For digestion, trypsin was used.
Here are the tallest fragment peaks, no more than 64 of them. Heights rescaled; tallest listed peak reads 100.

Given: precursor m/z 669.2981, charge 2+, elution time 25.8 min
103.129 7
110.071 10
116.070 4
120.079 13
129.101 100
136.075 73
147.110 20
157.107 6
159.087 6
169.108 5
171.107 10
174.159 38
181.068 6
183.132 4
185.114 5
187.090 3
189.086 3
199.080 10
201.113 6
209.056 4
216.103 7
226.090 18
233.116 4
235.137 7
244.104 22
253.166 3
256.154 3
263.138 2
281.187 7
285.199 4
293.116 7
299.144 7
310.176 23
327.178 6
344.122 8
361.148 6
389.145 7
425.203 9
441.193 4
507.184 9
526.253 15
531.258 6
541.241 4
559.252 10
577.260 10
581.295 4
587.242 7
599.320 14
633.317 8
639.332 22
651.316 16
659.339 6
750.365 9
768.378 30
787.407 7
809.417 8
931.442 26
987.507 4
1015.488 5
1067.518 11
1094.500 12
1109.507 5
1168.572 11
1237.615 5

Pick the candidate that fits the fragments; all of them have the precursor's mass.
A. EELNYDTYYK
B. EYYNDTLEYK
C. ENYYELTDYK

Answer: C
Ion matches (b and y): 2 for A, 5 for B and 8 for C.

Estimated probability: 99%
Identified fragments: 129.101 y1-H2O | 136.075 Imm-Y | 768.378 y6 | 931.442 y7 | 310.176 y2 | 639.332 y5 | 147.110 y1 | 526.253 y4 | 1094.500 y8 | 750.365 y6-H2O | 425.203 y3 | 389.145 b3-H2O